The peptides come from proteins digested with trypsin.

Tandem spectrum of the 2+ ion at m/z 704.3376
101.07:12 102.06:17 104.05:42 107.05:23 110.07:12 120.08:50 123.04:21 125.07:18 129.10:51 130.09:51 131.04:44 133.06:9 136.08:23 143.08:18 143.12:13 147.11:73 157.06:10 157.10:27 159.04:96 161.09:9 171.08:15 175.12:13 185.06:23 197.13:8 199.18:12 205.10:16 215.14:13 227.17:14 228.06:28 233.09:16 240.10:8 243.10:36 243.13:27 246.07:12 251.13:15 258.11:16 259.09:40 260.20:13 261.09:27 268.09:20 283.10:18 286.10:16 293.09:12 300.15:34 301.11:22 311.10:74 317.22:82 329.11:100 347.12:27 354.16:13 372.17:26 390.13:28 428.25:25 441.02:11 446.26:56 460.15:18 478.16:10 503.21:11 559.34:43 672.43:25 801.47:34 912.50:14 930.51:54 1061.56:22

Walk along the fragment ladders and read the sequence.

The precursor, m/z 704.3376 with charge state 2+, has neutral mass 1406.661 Da.

The y series is read from the C-terminus and starts from water plus a proton (19.018):
y1 147.11: +128.09 = K
y2 260.20: +113.09 = L/I
y3 317.22: +57.02 = G
y4 446.26: +129.04 = E
y5 559.34: +113.08 = L/I
y6 672.43: +113.09 = L/I
y7 801.47: +129.04 = E
y8 930.51: +129.04 = E
y9 1061.56: +131.05 = M
Subtracting the last y ion from MH+: 346.11 = a gap, perhaps C(+57.02) + W

b series, N-terminal end first, starting from the mass of a proton (1.007):
b1 159.04: +158.03 = D with the terminal +43.01
b2 246.07: +87.03 = S
b3 347.12: +101.05 = T
b4 478.16: +131.04 = M

Spectrum assigned to (+43.01)-DSTMEEILEGLK (calc. 1406.660 Da). These steps cannot tell L from I.

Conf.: good
Ions assigned: 329.11 -> b3-H2O; 159.04 -> b1; 317.22 -> y3; 147.11 -> y1; 446.26 -> y4; 930.51 -> y8; 129.10 -> y1-H2O; 130.09 -> y1-NH3; 131.04 -> a1; 559.34 -> y5; 104.05 -> Imm-M; 259.09 -> internal-EE; 300.15 -> internal-LEG; 801.47 -> y7; 390.13 -> internal-MEE; 228.06 -> b2-H2O; 243.13 -> internal-EI; 261.09 -> internal-ME; 347.12 -> b3; 372.17 -> internal-EEI; 428.25 -> y4-H2O; 672.43 -> y6; 1061.56 -> y9; 460.15 -> b4-H2O; 102.06 -> Imm-E; 205.10 -> internal-TM-CO; 233.09 -> internal-TM; 227.17 -> internal-IL; 912.50 -> y8-H2O; 260.20 -> y2; 215.14 -> internal-EI-CO; 354.16 -> internal-EEI-H2O; 246.07 -> b2; 199.18 -> internal-IL-CO; 503.21 -> internal-MEEI; 478.16 -> b4